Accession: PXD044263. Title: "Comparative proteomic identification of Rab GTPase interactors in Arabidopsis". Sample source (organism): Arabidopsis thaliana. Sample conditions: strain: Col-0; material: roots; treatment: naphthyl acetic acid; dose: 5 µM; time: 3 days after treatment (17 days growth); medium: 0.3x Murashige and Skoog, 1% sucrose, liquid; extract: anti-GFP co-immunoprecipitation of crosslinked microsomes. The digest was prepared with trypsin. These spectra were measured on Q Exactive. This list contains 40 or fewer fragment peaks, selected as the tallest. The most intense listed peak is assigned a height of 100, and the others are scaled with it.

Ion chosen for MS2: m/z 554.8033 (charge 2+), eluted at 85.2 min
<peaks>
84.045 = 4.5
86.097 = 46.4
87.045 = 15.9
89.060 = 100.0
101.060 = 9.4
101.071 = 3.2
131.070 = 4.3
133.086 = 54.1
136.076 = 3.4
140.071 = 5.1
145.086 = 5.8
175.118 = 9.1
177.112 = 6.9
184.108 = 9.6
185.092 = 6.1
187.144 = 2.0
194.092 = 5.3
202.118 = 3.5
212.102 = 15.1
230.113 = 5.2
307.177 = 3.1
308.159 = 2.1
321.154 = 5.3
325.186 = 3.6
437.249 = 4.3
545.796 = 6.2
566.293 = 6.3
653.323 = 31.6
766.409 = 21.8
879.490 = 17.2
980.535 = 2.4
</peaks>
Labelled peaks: y1 +R = 175.12, y3 +VY = 437.25, y4 +E = 566.29, y5 +S = 653.32, y6 +L = 766.41, y7 +I = 879.49, y8 +T = 980.54, b2 +QT = 230.11, y2-NH3 = 321.15, b2-H2O = 212.10, b3-H2O = 325.19, a1 = 101.07, a2 = 202.12, prec-H2O++ = 545.80, E-H2O immonium = 84.05, L/I immonium = 86.10, Y immonium = 136.08
Peptide call: QTILSEVYR
Match confidence: 99%
Molecular formula: C49H81N13O16; Calculated mass: 1107.5924 Da; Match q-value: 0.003; Measured neutral mass: 1107.592 Da